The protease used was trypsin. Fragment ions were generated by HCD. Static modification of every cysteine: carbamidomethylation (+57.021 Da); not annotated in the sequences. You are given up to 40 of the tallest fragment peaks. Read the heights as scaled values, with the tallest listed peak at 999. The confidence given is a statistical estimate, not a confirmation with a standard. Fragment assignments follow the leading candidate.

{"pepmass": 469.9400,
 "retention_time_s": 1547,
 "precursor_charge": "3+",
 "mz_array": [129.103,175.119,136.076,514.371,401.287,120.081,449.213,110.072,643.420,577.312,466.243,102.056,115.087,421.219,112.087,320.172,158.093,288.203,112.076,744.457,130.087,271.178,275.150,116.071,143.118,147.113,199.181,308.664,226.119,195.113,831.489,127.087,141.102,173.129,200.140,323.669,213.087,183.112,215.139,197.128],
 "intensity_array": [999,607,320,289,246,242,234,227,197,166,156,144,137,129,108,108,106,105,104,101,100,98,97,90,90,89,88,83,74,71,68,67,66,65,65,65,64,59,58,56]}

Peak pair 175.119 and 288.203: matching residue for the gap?
gap=113.084; residue=leucine or isoleucine (L/I); residue mass=113.084

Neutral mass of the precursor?
Neutral mass: 1406.798 Da; formula: (m/z − 1.00728) × 3.

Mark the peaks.
175.12	y1+
288.20	y2+
401.29	y3+
514.37	y4+
643.42	y5+
744.46	y6+
831.49	y7+
320.17	b2+
449.21	b3+
577.31	b4+
158.09	y1-NH3+
271.18	y2-NH3+
323.67	b5-H2O++
421.22	a3+
102.06	Imm-E
112.09	Imm-R-NH3
136.08	Imm-Y

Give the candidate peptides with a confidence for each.
* RYQ(deam)KSTELLIR (confidence 0.95)
* RYQKSTELLIR via the M+1 peak (confidence 0.05)
A deamidated peptide is hard to tell from a heavier isotope of the unmodified one.